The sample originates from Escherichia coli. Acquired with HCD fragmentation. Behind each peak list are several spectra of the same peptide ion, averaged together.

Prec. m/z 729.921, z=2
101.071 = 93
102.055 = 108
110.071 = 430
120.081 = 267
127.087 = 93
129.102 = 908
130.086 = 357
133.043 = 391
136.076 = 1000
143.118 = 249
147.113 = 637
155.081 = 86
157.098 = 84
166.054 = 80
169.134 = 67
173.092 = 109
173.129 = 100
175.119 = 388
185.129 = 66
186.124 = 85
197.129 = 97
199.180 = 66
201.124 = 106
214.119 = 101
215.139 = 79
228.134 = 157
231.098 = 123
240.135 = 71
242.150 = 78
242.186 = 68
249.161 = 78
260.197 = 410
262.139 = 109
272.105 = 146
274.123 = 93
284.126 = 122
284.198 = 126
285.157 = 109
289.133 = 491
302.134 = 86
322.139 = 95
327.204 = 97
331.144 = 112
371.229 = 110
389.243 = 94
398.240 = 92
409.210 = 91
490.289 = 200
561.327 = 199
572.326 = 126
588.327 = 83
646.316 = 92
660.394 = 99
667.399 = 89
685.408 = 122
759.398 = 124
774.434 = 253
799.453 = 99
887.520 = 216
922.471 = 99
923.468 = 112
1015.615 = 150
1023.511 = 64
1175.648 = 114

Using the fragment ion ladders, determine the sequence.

With m/z 729.921 and charge 2+, the precursor has a neutral mass of 1457.827 Da.

y series (read from the C-terminus; start 19.018, water plus a proton):
y1 147.113: +128.095 = K
y2 260.197: +113.084 = L/I
y3 389.243: +129.046 = E
y4 490.289: +101.046 = T
y5 561.327: +71.038 = A
y6 660.394: +99.067 = V
y7 774.434: +114.040 = N
y8 887.520: +113.086 = L/I
y9 1015.615: +128.095 = K
y(n) 1175.648: +160.033 = tentatively C + G, order unknown
The gap from the last y ion to the whole peptide (MH+) is 283.19, which corresponds to residues not identified by this step

Reading from the N-terminal end, the b series starts at a proton (1.007):
b(n) 284.198: +283.191 = residues not identified by this step
b(n) 572.326: +288.128 = residues not identified by this step
b(n) 685.408: +113.082 = L/I
b(n) 799.453: +114.045 = N

From these steps alone: [283.191 Da][160.033 Da]KLNVATELK. I and L are not distinguished.

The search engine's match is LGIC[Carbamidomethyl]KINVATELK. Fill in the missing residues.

283.191 = LGI (calculated 283.190)
160.033 = C[Carbamidomethyl] (calculated 160.031)
The whole peptide comes to 1457.828 Da, against 1457.827 measured.

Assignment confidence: 0.99
Fragment matches: 102.055 Imm-E, 129.102 y1-H2O, 130.086 y1-NH3, 133.043 Imm-C(cam), 143.118 a2, 147.113 y1, 242.186 y2-H2O, 260.197 y2, 284.126 internal ATE-H2O, 284.198 b3, 285.157 internal NVA, 302.134 internal ATE, 327.204 internal INV, 331.144 internal GIC[Carbamidomethyl], 371.229 y3-H2O, 389.243 y3, 398.240 internal INVA, 490.289 y4, 561.327 y5, 572.326 b5, 588.327 y10++, 660.394 y6, 667.399 b6-H2O, 685.408 b6, 774.434 y7, 799.453 b7, 887.520 y8, 1015.615 y9, 1175.648 y10